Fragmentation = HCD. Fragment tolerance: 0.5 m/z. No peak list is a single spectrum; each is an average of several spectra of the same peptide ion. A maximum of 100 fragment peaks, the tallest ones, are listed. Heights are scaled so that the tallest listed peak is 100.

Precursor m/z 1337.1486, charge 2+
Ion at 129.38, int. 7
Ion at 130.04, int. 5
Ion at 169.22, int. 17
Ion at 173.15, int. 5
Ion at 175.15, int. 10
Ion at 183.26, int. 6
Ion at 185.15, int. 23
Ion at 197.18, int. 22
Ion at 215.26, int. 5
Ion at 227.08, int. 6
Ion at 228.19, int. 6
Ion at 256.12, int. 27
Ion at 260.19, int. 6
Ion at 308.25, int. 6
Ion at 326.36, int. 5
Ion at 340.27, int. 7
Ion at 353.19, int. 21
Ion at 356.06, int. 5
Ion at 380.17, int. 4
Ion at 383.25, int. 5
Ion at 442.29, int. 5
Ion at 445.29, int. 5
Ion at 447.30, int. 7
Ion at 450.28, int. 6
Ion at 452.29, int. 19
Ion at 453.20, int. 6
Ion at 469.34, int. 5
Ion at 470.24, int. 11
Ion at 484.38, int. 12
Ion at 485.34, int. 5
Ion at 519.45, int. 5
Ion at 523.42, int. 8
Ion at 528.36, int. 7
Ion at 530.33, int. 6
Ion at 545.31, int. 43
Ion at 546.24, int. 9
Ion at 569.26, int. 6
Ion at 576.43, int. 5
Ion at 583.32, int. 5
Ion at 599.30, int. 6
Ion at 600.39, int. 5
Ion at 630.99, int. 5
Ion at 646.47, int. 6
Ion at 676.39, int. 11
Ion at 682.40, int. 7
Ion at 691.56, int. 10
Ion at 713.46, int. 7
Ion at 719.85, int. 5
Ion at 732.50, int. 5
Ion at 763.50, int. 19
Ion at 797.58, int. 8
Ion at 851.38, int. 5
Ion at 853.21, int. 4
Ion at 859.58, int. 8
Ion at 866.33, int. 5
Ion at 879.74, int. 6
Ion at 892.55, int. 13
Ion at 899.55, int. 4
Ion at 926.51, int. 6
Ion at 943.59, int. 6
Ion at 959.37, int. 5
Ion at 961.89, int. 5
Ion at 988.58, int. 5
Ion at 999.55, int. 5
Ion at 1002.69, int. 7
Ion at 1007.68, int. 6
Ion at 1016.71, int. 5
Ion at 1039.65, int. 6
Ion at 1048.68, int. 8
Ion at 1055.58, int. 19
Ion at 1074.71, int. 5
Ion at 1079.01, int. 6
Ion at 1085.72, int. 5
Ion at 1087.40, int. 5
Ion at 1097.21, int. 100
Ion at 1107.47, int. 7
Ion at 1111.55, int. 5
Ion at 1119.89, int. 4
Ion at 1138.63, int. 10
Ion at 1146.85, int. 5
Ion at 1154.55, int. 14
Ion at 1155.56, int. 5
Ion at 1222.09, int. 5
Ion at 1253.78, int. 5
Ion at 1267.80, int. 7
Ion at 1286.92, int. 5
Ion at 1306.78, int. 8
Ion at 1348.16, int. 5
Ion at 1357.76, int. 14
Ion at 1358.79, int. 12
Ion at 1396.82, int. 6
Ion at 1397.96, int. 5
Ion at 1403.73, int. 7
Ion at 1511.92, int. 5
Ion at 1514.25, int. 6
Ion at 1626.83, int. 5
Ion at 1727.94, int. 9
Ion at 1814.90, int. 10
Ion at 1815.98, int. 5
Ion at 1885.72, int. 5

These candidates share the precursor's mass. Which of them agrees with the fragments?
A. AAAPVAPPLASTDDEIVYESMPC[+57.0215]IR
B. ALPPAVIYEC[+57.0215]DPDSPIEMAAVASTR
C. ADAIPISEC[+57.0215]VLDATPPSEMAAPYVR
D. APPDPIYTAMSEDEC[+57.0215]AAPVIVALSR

(A)
b and y ions matched to peaks: 19 for A, 4 for B, 3 for C and 5 for D.

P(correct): 0.99
Fragment ions:
175.15,y1+
545.31,y4+
676.39,y5+
763.50,y6+
892.55,y7+
1055.58,y8+
1154.55,y9+
1267.80,y10+
1396.82,y11+
1511.92,y12+
1626.83,y13+
1727.94,y14+
1814.90,y15+
943.59,y16++
1048.68,y18++
1097.21,y19++
859.58,b10+
528.36,y4-NH3+
546.24,y4+ 13C
1155.56,y9+ 13C
1397.96,y11+ 13C
1815.98,y15+ 13C